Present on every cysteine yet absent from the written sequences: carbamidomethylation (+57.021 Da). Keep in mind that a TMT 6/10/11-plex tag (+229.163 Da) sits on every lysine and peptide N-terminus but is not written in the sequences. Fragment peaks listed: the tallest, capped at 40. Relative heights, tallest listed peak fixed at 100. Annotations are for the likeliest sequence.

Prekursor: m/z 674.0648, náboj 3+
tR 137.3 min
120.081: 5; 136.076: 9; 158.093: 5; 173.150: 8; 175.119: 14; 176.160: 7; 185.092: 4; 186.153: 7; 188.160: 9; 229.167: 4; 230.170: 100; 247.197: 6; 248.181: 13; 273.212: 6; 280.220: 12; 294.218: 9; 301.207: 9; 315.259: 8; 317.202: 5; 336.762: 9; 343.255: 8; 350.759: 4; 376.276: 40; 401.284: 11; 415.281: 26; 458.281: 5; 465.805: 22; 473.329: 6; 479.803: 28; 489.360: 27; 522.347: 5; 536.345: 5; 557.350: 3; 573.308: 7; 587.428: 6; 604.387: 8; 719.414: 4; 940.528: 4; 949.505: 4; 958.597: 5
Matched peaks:
ion	m/z
y1	376.276
y2	489.360
y3	604.387
y4	719.414
y6	949.505
b1	587.428
b1(2+)	294.218
b2(2+)	350.759
b3(2+)	415.281
b4	958.597
b4(2+)	479.803
b5(2+)	536.345
tag ion	230.170
Candidate sequences: {"KIEEITEDDLK": "99%"}
Modified residues: only the fixed ones
Chemical formula: C81[13C]12H157N16[15N]3O29
Monoisotopic mass: 2019.1708 Da
Precursor mass error: +0.9 ppm
Matched intensity: 56%
Bond coverage: 9 of 10
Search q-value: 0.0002
Protein's organism: Emiliania huxleyi
Measured neutral mass: 2019.173 Da

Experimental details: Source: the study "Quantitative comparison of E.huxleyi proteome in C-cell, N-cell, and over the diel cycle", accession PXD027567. Species sampled: Emiliania huxleyi. Digested with trypsin. MS/MS on Q Exactive HF, fragmentation by HCD.